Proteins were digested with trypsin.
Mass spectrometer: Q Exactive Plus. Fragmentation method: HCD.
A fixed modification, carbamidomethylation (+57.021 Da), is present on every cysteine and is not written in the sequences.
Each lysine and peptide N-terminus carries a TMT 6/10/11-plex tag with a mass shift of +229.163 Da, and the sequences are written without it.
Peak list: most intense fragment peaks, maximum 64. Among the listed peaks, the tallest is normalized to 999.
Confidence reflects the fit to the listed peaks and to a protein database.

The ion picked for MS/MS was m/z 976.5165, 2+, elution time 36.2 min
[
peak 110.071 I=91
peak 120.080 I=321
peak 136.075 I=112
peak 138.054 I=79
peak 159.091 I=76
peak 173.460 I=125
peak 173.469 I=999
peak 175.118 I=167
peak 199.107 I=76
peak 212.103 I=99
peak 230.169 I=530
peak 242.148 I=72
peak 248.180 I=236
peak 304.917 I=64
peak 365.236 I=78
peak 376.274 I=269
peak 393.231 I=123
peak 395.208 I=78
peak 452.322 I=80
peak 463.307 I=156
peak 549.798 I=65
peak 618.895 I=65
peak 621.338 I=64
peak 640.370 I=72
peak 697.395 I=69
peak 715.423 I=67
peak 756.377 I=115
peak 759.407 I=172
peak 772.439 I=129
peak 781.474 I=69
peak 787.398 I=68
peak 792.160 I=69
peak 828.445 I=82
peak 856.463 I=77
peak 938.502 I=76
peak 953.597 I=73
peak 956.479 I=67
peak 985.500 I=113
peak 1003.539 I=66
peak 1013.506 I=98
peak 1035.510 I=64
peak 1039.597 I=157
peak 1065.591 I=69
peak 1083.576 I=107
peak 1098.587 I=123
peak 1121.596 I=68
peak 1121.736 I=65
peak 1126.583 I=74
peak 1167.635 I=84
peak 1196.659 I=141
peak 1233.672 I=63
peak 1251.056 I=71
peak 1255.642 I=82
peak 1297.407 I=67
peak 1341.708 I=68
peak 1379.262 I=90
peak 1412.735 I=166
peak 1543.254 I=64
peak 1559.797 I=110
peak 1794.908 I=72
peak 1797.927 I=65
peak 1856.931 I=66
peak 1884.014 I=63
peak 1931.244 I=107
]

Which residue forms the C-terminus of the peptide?
Arginine [R].

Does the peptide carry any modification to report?
Modifications to report: none.

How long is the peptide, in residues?
It has 14 residues.

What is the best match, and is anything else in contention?
1) YFSELSGLEYFIVR - 0.99

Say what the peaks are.
120.080 -> imm(F) | 136.075 -> imm(Y) | 175.118 -> y1 | 230.169 -> whole tag | 365.236 -> a1 | 393.231 -> b1 | 697.395 -> y5 | 756.377 -> b4 | 956.479 -> b6 | 1013.506 -> b7 | 1083.576 -> y9 | 1126.583 -> b8 | 1196.659 -> y10 | 1255.642 -> b9 | 1412.735 -> y12 | 1559.797 -> y13

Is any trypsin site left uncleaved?
Missed cleavages: none.